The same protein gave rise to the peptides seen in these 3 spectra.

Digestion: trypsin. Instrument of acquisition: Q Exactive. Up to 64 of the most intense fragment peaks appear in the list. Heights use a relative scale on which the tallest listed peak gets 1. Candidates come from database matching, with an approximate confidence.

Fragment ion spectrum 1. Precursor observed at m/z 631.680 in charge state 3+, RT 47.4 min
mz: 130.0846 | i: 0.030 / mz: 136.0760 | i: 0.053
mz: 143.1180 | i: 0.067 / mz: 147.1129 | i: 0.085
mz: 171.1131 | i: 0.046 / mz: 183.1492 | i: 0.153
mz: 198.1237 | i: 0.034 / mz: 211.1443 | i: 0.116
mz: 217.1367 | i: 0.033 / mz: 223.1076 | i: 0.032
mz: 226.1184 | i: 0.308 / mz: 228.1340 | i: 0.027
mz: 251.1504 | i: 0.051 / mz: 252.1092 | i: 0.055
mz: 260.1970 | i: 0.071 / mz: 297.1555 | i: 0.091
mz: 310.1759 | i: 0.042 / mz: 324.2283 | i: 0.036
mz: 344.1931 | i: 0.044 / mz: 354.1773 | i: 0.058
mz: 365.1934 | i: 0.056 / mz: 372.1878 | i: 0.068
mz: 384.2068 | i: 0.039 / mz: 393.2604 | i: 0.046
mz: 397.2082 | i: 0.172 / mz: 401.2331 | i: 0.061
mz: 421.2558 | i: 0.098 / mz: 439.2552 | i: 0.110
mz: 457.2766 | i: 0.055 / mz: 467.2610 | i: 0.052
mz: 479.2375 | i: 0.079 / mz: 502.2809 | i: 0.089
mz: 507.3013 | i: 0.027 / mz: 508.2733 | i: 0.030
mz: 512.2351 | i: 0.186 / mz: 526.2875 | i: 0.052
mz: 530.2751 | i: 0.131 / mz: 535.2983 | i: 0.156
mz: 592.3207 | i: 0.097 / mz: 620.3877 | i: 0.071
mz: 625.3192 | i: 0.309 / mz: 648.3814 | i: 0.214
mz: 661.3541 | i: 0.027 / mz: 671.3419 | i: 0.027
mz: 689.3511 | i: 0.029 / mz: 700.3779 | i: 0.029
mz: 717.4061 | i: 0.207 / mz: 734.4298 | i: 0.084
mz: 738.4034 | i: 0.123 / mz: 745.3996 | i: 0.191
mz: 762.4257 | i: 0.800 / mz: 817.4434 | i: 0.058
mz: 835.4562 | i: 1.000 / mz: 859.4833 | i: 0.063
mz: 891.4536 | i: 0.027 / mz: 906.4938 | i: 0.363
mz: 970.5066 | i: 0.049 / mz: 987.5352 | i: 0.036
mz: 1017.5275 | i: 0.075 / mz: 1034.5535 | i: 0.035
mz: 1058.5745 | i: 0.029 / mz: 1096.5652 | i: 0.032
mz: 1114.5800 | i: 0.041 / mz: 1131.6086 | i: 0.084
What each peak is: [(147.1129, "y(1)"), (310.1759, "y(2)"), (397.2082, "y(3)"), (512.2351, "y(4)"), (625.3192, "y(5)"), (738.4034, "y(6)"), (835.4562, "y(7)"), (906.4938, "y(8)"), (1034.5535, "y(9)"), (1131.6086, "y(10)"), (171.1131, "b(2)"), (421.2558, "b(4)"), (535.2983, "b(5)"), (648.3814, "b(6)"), (762.4257, "b(7)"), (859.4833, "b(8)"), (987.5352, "b(9)"), (1058.5745, "b(10)"), (130.0846, "y(1)-NH3"), (817.4434, "y(7)-H2O"), (1017.5275, "y(9)-NH3"), (1114.5800, "y(10)-NH3"), (745.3996, "b(7)-NH3"), (970.5066, "b(9)-NH3"), (143.1180, "a(2)"), (393.2604, "a(4)"), (507.3013, "a(5)"), (620.3877, "a(6)"), (734.4298, "a(7)"), (183.1492, "PI-CO internal"), (198.1237, "PQ-CO internal"), (211.1443, "PI internal"), (226.1184, "PQ internal"), (228.1340, "NL internal"), (251.1504, "LH internal"), (252.1092, "HN internal"), (297.1555, "PQA internal"), (324.2283, "PII internal"), (365.1934, "LHN internal"), (439.2552, "PIID internal"), (479.2375, "HNLN internal"), (526.2875, "PIIDS internal"), (689.3511, "PIIDSY internal"), (136.0760, "Imm-Y")]
Rank 1: AVLHNLNPQAPIIDSYK
Confidence in the match: firm, 99%

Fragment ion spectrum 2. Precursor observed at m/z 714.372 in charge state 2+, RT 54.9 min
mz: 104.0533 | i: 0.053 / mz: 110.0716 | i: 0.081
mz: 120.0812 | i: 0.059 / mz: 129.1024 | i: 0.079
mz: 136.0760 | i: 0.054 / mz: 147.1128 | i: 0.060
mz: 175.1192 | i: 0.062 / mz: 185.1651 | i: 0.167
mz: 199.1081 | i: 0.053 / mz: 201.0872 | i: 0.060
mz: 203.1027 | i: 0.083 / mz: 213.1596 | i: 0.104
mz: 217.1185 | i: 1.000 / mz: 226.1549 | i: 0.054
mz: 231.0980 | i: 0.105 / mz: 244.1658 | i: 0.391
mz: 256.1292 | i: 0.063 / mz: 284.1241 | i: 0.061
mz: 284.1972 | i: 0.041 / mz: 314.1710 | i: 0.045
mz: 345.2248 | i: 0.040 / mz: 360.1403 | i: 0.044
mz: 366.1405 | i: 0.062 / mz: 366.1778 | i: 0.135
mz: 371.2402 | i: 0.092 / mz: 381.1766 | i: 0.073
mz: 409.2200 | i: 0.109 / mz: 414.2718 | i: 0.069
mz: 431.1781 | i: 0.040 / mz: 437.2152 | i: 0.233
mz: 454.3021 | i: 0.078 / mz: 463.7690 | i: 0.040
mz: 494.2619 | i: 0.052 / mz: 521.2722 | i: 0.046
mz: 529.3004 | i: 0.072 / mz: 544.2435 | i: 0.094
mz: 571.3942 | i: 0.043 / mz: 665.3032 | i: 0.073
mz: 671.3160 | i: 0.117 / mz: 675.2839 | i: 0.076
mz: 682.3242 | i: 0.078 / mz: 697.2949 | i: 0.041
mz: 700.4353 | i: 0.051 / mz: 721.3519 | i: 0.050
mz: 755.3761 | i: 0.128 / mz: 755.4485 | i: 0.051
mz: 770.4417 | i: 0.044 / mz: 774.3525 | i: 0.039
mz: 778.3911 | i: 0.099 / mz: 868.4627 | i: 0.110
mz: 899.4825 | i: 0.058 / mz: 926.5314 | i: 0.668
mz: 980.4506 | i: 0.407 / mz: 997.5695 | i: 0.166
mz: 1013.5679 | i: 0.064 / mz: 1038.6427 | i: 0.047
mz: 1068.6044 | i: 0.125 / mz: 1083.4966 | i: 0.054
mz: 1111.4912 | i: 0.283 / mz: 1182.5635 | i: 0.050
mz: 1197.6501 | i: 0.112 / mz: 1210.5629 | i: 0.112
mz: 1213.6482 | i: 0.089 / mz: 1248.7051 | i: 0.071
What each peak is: [(175.1192, "y(1)"), (345.2248, "y(3)"), (571.3942, "y(5)"), (700.4353, "y(6)"), (926.5314, "y(8)"), (463.7690, "y(8)^2"), (997.5695, "y(9)"), (1068.6044, "y(10)"), (1197.6501, "y(11)"), (231.0980, "b(2)"), (360.1403, "b(3)"), (431.1781, "b(4)"), (203.1027, "a(2)"), (284.1972, "LIG internal")]
Rank 1: TEEAAPEELIGLR
Confidence in the match: firm, 99%

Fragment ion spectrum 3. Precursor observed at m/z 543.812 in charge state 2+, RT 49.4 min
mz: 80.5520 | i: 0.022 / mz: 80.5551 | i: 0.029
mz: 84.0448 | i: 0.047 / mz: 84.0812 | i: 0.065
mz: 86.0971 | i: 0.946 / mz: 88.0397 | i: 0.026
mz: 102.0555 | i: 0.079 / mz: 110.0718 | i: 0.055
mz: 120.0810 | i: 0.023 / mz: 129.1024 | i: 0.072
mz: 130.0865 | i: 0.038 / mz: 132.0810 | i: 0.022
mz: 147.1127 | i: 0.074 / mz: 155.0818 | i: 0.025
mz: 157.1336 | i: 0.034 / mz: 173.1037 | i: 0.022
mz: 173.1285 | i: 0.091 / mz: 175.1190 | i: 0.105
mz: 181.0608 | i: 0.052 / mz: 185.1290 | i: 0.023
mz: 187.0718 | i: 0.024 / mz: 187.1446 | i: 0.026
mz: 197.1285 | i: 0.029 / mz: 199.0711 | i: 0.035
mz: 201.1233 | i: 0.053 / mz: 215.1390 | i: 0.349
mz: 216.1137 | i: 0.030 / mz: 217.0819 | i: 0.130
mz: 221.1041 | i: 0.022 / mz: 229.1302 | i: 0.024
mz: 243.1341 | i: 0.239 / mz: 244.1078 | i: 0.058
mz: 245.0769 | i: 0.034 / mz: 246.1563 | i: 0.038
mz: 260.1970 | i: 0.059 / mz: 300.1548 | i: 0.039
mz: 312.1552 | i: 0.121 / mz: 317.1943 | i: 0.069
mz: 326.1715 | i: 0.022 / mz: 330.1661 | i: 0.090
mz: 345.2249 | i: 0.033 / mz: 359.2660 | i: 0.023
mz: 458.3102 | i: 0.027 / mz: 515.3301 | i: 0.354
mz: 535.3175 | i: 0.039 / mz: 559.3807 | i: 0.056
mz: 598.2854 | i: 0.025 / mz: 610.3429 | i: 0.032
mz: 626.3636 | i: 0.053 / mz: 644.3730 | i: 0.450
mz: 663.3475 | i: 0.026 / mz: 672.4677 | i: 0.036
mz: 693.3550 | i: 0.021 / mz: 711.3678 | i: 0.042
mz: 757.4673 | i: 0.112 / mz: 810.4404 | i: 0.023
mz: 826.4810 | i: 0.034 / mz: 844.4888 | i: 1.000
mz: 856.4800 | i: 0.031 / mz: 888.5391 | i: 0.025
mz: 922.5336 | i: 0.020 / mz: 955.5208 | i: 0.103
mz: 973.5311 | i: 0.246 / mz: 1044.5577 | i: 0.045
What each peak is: [(175.1190, "y(1)"), (246.1563, "y(2)"), (345.2249, "y(3)"), (458.3102, "y(4)"), (515.3301, "y(5)"), (644.3730, "y(6)"), (844.4888, "y(8)"), (973.5311, "y(9)"), (243.1341, "b(2)"), (330.1661, "b(3)"), (229.1302, "y(2)-NH3"), (626.3636, "y(6)-H2O"), (826.4810, "y(8)-H2O"), (955.5208, "y(9)-H2O"), (312.1552, "b(3)-H2O"), (215.1390, "a(2)"), (173.1285, "SI-CO internal"), (187.0718, "EG internal"), (199.0711, "ES-H2O internal"), (201.1233, "SI internal"), (217.0819, "ES internal"), (300.1548, "IEG internal"), (84.0448, "Imm-E-H2O"), (86.0971, "Imm-L/I"), (102.0555, "Imm-E")]
Rank 1: IESIEGLVAR
Confidence in the match: firm, 99%

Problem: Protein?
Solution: CobW/P47K family protein (FUT82_05620, A0A0B7GWV0, Treponema phagedenis).

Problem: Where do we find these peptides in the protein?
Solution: TEEAAPEELIGLR (150-162), AVLHNLNPQAPIIDSYK (163-179), IESIEGLVAR (221-230).

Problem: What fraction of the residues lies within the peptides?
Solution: 40 of 296 residues covered (14%).